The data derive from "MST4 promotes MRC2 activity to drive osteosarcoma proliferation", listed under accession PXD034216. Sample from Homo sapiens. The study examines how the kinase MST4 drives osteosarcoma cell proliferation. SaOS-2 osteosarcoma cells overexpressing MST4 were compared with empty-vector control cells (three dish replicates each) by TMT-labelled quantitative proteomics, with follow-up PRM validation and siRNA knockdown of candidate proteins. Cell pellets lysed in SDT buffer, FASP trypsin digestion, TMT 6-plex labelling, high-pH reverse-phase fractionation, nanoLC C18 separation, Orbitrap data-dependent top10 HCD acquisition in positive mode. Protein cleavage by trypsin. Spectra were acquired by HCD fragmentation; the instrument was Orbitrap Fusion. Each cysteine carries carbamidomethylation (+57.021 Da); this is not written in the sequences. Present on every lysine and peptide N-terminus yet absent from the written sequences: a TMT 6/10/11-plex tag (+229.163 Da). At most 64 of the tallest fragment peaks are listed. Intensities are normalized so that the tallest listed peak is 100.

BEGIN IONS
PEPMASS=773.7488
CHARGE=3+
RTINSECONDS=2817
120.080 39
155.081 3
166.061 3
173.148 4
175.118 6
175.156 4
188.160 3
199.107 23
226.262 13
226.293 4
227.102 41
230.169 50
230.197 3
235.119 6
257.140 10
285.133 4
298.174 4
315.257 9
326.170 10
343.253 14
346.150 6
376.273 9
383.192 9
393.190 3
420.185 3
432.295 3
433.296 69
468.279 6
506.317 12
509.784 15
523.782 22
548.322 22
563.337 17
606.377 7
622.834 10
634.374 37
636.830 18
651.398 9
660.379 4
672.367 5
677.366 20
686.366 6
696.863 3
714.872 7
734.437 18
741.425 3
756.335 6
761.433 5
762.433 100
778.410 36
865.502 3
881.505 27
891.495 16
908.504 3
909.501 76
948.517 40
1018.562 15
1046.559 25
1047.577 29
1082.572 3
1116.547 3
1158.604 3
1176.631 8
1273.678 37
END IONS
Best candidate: LYGAQFHPEVGLTEN[+0.9840]GK [very strong]
Modifications: deamidation on N15
Chemical formula: C100[13C]8H165N23[15N]2O31
Calculated monoisotopic mass: 2318.2312 Da
Matched intensity: 87%
Cleavages seen: 16 of 16
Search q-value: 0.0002
Protein's organism: Homo sapiens
Precursor neutral mass: 2318.225 Da
Stretches of unproven order: none
What each peak is:
120.08,imm. F
199.11,int. PE-CO
227.10,int. PE
230.17,intact tag
235.12,int. HP
257.14,int. FH-CO
285.13,int. FH
315.26,a_1
326.17,int. PEV
343.25,b_1
376.27,y_1
383.19,int. PEVG
420.19,int. YGAQ
433.30,y_2
506.32,b_2
523.78,b_7++
548.32,y_3
563.34,b_3
606.38,a_4
634.37,b_4
636.83,b_9++
677.37,y_4
686.37,b_10++
696.86,y_11-H2O++
714.87,b_11++
734.44,a_5
762.43,b_5
778.41,y_5
881.51,a_6
891.50,y_6
909.50,b_6
948.52,y_7
1018.56,a_7
1046.56,b_7
1047.58,y_8
1176.63,y_9
1273.68,y_10